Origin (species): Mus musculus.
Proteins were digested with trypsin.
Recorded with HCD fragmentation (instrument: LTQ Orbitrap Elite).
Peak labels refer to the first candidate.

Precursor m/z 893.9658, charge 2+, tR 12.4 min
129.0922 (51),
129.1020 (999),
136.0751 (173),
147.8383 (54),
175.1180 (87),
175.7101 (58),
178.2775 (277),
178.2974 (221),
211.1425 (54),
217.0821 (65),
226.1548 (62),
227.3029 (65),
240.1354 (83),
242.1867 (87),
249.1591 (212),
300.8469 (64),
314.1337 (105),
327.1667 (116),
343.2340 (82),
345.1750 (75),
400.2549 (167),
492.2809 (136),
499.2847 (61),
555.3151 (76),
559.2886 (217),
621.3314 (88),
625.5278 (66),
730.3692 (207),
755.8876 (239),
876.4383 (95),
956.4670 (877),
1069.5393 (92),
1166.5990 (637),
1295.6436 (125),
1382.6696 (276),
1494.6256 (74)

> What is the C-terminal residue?
K = lysine.

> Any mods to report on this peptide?
No, none.

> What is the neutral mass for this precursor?
It is 1785.917 Da, since (m/z − 1.00728) × 2 gives that value.

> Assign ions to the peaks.
y3 +PVK: 343.2340
y4 +G: 400.2549
y7 +SNE: 730.3692
y9 +PE: 956.4670
y10 +I: 1069.5393
y11 +P: 1166.5990
y12 +E: 1295.6436
y13 +S: 1382.6696
y14++ +K: 755.8876
b4: 492.2809
y1-H2O: 129.1020
a2: 249.1591
internal PI: 211.1425
internal SE: 217.0821
internal LK: 242.1867
internal SEP: 314.1337
internal KSE-H2O: 327.1667
internal KSE: 345.1750
Imm-Y: 136.0751

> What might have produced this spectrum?
YLKSEPIPESNEGPVK
How sure: very high, 99%
Other candidates: nothing close